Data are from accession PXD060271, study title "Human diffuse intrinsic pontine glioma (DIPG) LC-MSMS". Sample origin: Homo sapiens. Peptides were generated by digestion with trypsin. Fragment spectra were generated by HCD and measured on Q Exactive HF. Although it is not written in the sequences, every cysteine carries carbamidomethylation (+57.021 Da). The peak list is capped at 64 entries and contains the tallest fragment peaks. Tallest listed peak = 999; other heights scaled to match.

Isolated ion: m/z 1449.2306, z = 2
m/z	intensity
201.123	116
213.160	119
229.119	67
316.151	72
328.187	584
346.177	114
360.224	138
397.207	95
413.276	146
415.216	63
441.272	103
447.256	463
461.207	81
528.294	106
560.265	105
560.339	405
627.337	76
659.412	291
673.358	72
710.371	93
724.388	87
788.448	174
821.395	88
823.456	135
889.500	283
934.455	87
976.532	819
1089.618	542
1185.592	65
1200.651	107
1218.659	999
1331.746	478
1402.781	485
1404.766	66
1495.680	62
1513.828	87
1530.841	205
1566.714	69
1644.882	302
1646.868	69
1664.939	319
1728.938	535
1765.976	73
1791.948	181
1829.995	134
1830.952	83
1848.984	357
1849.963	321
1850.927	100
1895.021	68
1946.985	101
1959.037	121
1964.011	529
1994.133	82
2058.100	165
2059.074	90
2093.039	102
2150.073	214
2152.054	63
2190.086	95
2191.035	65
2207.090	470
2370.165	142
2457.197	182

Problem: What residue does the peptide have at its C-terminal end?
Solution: Lysine, written K.

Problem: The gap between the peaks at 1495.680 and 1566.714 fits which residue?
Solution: The observed gap, 71.034, agrees with the residue mass of alanine (A), 71.037.

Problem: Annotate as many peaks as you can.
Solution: y(3)+ +NVK = 360.224 | y(4)+ +S = 447.256 | y(5)+ +L = 560.339 | y(6)+ +V = 659.412 | y(7)+ +E = 788.448 | y(8)+ +T = 889.500 | y(9)+ +S = 976.532 | y(10)+ +L = 1089.618 | y(11)+ +E = 1218.659 | y(12)+ +I = 1331.746 | y(13)+ +A = 1402.781 | y(14)+ +Q = 1530.841 | y(15)+ +N = 1644.882 | y(16)+ +F = 1791.948 | y(17)+ +G = 1848.984 | y(18)+ +N[+0.9840] = 1964.011 | y(19)+ +E = 2093.039 | y(20)+ +G = 2150.073 | y(21)+ +G = 2207.090 | y(22)+ +Y = 2370.165 | y(22)++ = 1185.592 | y(23)+ +S = 2457.197 | b(2)+ +LV = 213.160 | b(3)+ +D = 328.187 | b(4)+ +I = 441.272 | b(9)+ = 934.455 | b(14)+ = 1495.680 | b(15)+ +A = 1566.714 | y(11)-H2O+ = 1200.651 | y(14)-NH3+ = 1513.828 | y(17)-H2O+ = 1830.952 | y(18)-NH3+ = 1946.985 | y(21)-NH3+ = 2190.086 | b(6)-H2O+ = 673.358 | a(4)+ = 413.276 | int. IS = 201.123 | int. DI = 229.119 | int. DIS = 316.151 | int. VDIS = 415.216

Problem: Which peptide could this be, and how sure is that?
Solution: LVDISYGGEN[+0.9840]GFNQAIELSTEVLSNVK [0.90]

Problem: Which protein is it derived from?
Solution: Eukaryotic peptide chain release factor subunit 1 (ETF1, P62495), residues 253 to 279.

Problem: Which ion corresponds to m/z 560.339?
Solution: m/z 560.339: y(5)+, the last 5 residues (LSNVK), charge 1+.

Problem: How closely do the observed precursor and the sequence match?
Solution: That is an error of +4.3 ppm, since the calculated m/z is 1449.2244.